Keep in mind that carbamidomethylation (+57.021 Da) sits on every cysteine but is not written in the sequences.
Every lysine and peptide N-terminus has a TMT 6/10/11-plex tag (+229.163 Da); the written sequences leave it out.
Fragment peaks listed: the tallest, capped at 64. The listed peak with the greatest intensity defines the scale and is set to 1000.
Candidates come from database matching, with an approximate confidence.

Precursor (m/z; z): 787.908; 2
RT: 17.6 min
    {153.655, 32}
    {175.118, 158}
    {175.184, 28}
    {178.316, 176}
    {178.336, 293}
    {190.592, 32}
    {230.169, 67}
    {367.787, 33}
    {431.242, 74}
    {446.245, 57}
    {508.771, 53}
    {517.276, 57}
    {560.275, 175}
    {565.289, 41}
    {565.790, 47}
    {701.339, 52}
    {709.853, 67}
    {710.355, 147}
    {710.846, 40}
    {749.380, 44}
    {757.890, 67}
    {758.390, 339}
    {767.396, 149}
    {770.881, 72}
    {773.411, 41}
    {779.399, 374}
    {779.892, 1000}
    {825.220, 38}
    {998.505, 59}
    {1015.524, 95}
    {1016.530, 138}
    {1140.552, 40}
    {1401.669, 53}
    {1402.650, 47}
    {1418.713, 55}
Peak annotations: 175.118 is y1+; 230.169 is whole tag; 431.242 is y3+; 446.245 is b2+; 517.276 is b3+; 560.275 is y4+; 565.289 is y9++; 565.790 is y9++ isotope; 779.399 is precursor-NH3++; 998.505 is b7-NH3+; 1015.524 is b7+
Candidates, best first:
- SEAVRQDEQQR, 0.99
Elemental formula: C60[13C]4H108N21[15N]O24
Bond coverage: 5 of 10
Observed mass: 1573.801 Da
Order not fixed by the main ion series: S1-E2, V4-D7

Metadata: Material from Homo sapiens was analysed. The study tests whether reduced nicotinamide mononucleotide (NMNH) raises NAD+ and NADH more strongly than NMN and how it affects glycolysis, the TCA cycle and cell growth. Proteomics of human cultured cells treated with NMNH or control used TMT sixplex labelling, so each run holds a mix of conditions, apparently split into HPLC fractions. Experimental condition: material: cultured cells. Proteins were subjected to digestion with trypsin. Fragment spectra were generated by HCD and measured on Orbitrap Fusion Lumos.